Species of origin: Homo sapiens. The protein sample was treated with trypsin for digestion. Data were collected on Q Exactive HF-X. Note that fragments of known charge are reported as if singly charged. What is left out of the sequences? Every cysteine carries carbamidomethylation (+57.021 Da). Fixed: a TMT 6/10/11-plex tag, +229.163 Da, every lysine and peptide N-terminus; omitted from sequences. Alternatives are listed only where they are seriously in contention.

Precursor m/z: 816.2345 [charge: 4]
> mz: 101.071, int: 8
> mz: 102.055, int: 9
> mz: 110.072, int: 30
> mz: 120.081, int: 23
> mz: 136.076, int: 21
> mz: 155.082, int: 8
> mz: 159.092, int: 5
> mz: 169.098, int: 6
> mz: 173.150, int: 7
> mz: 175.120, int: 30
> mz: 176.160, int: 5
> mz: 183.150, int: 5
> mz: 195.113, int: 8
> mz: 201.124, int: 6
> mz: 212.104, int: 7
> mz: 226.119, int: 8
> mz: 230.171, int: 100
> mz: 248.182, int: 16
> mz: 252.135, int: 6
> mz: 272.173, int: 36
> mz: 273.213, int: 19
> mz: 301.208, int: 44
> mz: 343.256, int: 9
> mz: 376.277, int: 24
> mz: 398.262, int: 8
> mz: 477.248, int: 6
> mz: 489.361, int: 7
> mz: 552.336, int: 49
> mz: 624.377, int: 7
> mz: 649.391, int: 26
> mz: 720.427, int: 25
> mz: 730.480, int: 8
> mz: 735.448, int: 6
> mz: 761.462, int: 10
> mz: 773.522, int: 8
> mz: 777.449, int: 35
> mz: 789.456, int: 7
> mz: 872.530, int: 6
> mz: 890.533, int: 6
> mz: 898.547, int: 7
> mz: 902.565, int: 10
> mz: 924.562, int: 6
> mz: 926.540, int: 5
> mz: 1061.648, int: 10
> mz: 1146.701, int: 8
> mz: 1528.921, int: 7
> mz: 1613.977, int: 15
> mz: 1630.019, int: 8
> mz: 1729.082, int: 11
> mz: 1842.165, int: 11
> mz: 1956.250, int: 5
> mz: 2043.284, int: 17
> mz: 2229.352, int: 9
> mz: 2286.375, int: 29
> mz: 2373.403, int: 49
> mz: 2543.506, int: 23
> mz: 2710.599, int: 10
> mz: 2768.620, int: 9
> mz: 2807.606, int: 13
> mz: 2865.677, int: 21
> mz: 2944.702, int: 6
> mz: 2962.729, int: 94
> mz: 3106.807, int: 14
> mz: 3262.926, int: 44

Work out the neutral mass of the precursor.
With 1.00728 as the proton mass, (m/z − 1.00728) × 4 = 3260.909 Da.

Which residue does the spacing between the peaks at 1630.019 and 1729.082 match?
The gap is 99.063, which matches valine (V), residue mass 99.068.

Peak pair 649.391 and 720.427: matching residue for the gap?
The two peaks differ by 71.036; this matches alanine (A), residue mass 71.037.

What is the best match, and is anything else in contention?
* APPGPAGLSGGESLLVKQIEEQIKR [0.99]

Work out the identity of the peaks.
101.071 imm Q, 102.055 imm E, 175.120 y1, 226.119 internal GPA, 230.171 tag ion, 252.135 internal PPG, 273.213 a1, 301.208 b1, 398.262 b2, 477.248 internal PPGPAG, 552.336 b4, 649.391 b5, 720.427 b6, 773.522 y4, 777.449 b7, 872.530 b8-H2O, 890.533 b8, 902.565 y5, 1630.019 y9, 1729.082 y10, 1842.165 y11, 2710.599 y21, 2944.702 y24-NH3

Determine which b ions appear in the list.
b1, b2, b4, b5, b6, b7 and b8.

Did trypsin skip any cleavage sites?
2, after K17 and K24.

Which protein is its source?
Striatin-4 (STRN4, Q9NRL3), residues 222 to 246.